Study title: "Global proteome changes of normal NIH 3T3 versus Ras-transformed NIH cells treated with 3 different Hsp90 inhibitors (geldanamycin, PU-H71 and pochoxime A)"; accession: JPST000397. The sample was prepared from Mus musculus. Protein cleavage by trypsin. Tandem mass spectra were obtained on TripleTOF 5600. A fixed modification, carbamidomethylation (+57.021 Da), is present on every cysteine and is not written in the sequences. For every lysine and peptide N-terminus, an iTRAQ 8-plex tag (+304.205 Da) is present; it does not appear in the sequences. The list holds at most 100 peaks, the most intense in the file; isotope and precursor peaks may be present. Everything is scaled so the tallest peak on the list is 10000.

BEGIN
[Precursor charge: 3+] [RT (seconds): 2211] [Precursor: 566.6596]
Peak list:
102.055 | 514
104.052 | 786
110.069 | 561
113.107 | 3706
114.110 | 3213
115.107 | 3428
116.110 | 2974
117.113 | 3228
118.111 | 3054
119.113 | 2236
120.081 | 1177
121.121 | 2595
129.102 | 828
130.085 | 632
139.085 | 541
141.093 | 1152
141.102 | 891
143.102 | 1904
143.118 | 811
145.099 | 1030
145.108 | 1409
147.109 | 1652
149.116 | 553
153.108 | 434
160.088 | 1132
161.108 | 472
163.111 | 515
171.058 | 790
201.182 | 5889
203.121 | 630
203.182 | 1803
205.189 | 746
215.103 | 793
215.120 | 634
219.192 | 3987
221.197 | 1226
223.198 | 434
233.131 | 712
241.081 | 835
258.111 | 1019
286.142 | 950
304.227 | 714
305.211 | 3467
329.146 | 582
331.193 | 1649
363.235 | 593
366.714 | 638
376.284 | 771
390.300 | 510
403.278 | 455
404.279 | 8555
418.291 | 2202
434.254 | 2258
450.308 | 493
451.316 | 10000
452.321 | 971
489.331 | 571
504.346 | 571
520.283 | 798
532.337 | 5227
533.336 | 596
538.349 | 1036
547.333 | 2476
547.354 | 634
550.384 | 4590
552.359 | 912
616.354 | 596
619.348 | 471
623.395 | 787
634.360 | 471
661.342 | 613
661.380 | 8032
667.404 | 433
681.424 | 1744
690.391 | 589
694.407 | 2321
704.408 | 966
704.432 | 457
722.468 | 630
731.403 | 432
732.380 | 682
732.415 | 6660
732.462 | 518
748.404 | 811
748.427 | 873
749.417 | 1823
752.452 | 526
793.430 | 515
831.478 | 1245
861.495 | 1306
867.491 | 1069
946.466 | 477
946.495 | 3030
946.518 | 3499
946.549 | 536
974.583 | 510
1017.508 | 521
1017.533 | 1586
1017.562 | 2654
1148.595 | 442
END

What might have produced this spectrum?
VQEAVDAMVK
Match confidence: very high

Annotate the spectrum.
102.055 (imm(E)), 104.052 (imm(M)), 113.107 (reporter ion), 114.110 (reporter ion), 115.107 (reporter ion), 116.110 (reporter ion), 117.113 (reporter ion), 118.111 (reporter ion), 119.113 (reporter ion), 121.121 (reporter ion), 215.103 (VD internal), 305.211 (whole tag), 329.146 (QEA internal), 376.284 (a1+), 404.279 (b1+), 451.316 (y1+), 452.321 (y1+ iso1), 504.346 (a2+), 532.337 (b2+), 533.336 (b2+ iso1), 550.384 (y2+), 661.380 (b3+), 681.424 (y3+), 732.415 (b4+), 752.452 (y4+), 831.478 (b5+), 867.491 (y5+), 946.518 (b6+), 1148.595 (b8+)

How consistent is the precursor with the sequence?
The theoretical m/z is 566.6620, which gives an error of -4.3 ppm.

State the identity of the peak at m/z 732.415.
You are looking at b4+ at m/z 732.415, which corresponds to the first 4 residues (VQEA), charge 1+.

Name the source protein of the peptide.
Protein FAM136A (Fam136a, Q9CR98), residues 9 to 18.

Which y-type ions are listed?
y1, y2, y3, y4 and y5.